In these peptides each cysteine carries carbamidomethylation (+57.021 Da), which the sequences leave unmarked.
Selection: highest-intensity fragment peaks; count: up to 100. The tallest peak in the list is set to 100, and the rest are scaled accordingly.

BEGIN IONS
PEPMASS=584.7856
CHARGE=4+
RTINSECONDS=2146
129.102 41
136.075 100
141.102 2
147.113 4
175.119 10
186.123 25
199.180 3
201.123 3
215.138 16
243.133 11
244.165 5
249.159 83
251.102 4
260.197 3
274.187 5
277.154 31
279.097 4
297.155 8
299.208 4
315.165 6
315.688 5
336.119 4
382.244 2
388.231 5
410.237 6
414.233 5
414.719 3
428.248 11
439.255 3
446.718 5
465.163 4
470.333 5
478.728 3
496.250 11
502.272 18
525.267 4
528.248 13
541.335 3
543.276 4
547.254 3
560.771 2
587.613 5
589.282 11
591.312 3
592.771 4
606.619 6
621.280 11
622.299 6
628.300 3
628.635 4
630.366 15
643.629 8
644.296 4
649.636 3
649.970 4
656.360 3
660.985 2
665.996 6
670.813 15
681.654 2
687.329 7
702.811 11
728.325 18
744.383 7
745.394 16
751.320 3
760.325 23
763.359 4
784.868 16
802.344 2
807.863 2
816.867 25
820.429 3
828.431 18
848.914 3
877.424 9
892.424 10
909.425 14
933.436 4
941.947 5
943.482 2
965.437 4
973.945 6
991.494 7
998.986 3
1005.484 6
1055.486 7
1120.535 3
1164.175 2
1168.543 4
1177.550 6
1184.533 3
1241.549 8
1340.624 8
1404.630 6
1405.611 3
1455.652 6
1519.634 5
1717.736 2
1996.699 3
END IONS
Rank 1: IYLEGKIDYGEYM[Oxidation]DKNNVR
Conf.: 0.99
Molecular formula: C103H158N26O34S
Matched intensity: 79%
Bonds covered: 17 of 18
Identified fragments:
136.075 imm. Y
249.159 a2
277.154 b2
186.123 int(GK)
816.867 y13^2
760.325 y12^2
502.272 y4
728.325 y12-CH4SO^2
828.431 y7-CH4SO
784.868 y13-CH4SO^2
745.394 y6
215.138 int(LE-CO)
670.813 y11-CH4SO^2
630.366 y5
909.425 y15^2
528.248 y8^2
243.133 int(LE)
702.811 y11^2
589.282 y10-CH4SO^2
428.248 int(LEGK)
496.250 y8-CH4SO^2
621.280 y10^2
175.119 y1
892.424 y7
877.424 y15-CH4SO^2
297.155 int(EGK-H2O)
1340.624 y11-CH4SO
1241.549 y10
687.329 y17^3
991.494 y8-CH4SO
1055.486 y8
1177.550 y10-CH4SO
1404.630 y11
315.165 int(EGK)
1455.652 y12-CH4SO
973.945 y16^2
606.619 y15^3
274.187 y2
941.947 y16-CH4SO^2
446.718 y7^2
388.231 y3
587.613 y14^3
315.688 y5^2
414.233 int(GKID)
1519.634 y12
336.119 int(DYG)
649.970 y16^3+i
465.163 int(DYGE)
965.437 y16-NH3^2
299.208 int(GKI)
592.771 y9^2
279.097 int(DY)
251.102 int(DY-CO)
414.719 y7-CH4SO^2
649.636 y16^3
751.320 y12-H2O^2
1120.535 y9-CH4SO
1184.533 y9
560.771 y9-CH4SO^2
807.863 y13-H2O^2

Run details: The analysed material came from Homo sapiens. Recorded for this sample: clinical group: histologically normal; time: fetal; material: testis; extract: basic reversed-phase peptide fractionation; method: basic reversed-phase fractionation, LTQ Orbitrap Elite; fraction: 07. Cleavage enzyme: trypsin. Fragmentation used: HCD.